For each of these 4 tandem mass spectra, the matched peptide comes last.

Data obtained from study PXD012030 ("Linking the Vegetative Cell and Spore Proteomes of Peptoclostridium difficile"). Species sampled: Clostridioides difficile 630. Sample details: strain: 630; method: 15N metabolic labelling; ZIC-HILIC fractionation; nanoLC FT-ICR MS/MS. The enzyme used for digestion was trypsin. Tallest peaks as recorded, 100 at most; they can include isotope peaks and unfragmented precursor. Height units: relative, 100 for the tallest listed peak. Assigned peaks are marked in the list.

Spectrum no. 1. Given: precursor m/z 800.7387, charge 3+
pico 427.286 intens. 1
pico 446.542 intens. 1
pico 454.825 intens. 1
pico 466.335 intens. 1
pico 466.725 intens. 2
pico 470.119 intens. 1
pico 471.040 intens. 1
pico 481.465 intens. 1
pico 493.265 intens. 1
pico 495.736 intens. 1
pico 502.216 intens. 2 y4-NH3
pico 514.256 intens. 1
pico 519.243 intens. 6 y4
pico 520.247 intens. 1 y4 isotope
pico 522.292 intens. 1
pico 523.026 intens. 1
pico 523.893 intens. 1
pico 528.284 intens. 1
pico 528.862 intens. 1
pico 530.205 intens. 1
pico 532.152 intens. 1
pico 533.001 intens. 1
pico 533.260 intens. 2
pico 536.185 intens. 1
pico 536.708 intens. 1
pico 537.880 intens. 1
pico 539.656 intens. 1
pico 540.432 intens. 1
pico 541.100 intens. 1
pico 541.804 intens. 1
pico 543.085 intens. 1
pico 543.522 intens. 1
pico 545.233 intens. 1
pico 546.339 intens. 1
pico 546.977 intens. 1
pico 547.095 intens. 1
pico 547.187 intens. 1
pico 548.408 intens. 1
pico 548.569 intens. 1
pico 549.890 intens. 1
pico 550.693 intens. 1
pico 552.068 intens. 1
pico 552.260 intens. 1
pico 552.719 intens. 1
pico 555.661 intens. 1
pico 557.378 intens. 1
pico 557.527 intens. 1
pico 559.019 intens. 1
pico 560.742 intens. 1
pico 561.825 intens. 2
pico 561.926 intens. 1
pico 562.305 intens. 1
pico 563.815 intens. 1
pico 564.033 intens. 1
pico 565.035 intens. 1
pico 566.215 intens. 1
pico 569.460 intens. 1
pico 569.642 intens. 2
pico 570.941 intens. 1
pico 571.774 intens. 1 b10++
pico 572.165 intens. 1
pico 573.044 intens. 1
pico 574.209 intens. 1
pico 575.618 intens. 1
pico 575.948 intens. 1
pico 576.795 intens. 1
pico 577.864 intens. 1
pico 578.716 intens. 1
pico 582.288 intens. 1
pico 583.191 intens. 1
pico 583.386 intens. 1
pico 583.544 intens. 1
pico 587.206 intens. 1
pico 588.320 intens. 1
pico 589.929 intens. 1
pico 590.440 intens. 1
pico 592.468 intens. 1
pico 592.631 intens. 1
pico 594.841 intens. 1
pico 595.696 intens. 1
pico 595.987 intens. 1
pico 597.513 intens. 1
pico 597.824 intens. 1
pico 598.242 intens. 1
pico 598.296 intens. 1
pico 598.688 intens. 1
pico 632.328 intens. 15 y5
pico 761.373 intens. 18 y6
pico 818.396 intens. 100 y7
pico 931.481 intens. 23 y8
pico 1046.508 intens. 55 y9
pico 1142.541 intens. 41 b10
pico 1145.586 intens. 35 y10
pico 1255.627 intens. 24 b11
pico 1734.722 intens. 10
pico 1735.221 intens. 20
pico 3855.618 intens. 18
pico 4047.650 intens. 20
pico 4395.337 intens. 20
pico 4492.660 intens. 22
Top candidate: IKVQNEEDGEIVDLGELNEEK
Probability: 0.90

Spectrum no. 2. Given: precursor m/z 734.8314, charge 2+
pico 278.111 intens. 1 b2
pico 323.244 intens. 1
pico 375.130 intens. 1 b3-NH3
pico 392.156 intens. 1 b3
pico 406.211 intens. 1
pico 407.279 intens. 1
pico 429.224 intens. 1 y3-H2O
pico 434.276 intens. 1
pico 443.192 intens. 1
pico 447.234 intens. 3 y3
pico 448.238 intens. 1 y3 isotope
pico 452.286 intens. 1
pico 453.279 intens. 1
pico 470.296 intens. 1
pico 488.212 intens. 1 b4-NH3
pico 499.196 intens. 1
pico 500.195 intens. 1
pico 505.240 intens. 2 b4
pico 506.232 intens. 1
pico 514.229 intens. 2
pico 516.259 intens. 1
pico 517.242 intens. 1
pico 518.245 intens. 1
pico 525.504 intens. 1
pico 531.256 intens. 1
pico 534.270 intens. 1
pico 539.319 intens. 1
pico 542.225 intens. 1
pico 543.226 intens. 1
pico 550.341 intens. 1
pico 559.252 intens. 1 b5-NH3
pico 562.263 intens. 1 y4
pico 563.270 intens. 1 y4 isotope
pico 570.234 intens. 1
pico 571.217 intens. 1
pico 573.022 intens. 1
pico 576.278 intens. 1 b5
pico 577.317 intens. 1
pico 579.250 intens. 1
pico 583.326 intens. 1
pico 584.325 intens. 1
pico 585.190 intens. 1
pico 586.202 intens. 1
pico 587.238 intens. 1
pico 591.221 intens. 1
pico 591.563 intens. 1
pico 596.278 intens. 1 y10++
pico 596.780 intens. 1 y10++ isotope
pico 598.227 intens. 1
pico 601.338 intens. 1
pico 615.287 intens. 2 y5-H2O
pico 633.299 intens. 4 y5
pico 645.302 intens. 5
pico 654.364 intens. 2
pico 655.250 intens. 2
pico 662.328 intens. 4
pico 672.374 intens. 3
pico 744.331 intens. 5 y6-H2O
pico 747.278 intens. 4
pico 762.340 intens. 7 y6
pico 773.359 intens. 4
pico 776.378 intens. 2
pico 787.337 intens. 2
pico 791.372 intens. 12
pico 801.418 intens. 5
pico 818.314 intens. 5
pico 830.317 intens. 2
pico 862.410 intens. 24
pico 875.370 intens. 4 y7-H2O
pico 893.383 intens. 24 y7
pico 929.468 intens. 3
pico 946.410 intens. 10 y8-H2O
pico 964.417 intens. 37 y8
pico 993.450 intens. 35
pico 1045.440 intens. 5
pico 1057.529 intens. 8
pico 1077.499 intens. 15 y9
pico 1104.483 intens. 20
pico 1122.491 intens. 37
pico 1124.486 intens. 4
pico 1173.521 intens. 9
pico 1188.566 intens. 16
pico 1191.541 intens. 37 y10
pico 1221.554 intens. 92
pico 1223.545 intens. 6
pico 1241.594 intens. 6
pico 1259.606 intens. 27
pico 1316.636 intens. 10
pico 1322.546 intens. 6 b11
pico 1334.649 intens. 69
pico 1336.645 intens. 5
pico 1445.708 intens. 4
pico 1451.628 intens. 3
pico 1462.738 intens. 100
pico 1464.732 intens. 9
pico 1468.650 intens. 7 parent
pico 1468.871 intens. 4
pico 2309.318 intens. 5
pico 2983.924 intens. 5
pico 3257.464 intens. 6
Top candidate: NYNLAMEADHYK
Probability: 0.99

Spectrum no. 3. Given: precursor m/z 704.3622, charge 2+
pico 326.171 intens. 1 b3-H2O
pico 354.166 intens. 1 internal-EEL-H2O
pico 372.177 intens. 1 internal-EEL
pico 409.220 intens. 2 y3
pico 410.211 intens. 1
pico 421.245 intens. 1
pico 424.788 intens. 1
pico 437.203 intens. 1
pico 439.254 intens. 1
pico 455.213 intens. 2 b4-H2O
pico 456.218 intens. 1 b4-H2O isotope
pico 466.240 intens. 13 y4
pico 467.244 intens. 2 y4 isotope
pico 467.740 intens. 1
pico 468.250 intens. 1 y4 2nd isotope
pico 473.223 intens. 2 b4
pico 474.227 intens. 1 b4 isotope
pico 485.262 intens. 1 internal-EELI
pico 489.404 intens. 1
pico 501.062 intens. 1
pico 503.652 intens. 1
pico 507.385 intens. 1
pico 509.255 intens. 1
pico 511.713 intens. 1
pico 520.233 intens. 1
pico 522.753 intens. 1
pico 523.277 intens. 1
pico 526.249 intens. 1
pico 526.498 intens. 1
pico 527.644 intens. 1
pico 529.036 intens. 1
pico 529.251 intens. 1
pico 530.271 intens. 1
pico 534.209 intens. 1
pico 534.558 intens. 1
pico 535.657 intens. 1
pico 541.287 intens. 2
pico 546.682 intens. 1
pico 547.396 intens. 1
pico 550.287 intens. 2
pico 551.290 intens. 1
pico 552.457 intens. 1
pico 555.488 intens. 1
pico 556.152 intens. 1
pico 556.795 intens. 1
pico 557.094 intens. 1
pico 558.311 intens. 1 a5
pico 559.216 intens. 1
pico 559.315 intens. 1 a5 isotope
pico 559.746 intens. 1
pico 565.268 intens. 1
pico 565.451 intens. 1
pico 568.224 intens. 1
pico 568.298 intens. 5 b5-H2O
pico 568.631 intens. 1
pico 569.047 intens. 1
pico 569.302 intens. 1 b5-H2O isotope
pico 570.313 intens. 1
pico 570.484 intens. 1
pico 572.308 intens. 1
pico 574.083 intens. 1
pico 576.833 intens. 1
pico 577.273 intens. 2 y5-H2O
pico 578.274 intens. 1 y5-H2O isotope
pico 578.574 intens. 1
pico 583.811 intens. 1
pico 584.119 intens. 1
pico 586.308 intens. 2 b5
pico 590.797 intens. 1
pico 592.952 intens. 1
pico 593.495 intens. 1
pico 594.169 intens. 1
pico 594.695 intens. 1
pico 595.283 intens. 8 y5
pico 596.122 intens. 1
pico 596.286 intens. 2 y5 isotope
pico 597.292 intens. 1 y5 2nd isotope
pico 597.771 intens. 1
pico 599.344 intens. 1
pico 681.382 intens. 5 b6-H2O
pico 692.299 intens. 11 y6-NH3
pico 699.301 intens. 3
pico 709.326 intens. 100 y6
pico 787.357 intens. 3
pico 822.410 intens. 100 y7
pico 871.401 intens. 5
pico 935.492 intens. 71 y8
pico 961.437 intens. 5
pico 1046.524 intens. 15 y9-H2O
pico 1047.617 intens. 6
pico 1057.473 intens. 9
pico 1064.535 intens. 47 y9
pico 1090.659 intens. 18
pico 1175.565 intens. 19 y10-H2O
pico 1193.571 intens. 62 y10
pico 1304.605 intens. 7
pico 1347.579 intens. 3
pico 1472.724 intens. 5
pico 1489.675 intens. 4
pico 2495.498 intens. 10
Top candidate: LTEELINEGYAR
Probability: 0.99

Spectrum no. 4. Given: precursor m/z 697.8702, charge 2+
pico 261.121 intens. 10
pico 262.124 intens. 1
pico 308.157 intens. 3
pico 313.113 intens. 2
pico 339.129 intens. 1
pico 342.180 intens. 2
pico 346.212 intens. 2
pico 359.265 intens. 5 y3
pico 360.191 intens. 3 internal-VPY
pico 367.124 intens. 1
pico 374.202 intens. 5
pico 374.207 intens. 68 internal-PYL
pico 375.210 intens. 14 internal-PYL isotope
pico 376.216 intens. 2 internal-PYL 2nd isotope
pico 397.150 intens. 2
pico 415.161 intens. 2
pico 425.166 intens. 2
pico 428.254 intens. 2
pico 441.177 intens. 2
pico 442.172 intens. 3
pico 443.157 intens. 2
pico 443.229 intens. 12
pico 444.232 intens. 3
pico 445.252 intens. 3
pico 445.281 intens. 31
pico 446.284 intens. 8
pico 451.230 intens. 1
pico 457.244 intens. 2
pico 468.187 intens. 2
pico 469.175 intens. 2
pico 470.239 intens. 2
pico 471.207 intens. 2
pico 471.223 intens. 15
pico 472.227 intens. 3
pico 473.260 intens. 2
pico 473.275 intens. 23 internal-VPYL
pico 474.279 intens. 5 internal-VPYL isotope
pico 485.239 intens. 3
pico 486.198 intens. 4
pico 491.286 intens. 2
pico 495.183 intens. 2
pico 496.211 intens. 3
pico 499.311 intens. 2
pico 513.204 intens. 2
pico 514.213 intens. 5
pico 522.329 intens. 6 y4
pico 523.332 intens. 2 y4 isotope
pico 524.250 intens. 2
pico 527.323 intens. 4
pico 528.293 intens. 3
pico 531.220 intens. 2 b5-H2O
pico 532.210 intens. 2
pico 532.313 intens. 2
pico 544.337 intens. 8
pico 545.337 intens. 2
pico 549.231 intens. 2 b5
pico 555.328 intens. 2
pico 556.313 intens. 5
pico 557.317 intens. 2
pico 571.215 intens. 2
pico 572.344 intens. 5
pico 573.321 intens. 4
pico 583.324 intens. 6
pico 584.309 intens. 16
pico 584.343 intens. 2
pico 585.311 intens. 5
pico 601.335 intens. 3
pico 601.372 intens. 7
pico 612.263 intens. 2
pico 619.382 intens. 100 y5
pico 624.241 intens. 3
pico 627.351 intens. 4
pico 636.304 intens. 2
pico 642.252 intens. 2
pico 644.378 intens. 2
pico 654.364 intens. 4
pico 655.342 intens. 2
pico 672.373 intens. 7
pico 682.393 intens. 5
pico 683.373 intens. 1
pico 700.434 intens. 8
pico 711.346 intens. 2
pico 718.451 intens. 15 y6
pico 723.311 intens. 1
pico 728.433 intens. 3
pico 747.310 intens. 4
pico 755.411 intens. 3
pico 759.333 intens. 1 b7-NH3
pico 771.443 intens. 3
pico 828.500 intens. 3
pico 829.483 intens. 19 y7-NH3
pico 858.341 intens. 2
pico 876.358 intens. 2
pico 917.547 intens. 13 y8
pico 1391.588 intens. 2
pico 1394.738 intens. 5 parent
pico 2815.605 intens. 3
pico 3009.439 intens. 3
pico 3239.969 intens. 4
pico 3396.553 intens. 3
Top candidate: FDNTAQVPYLVK
Probability: 0.99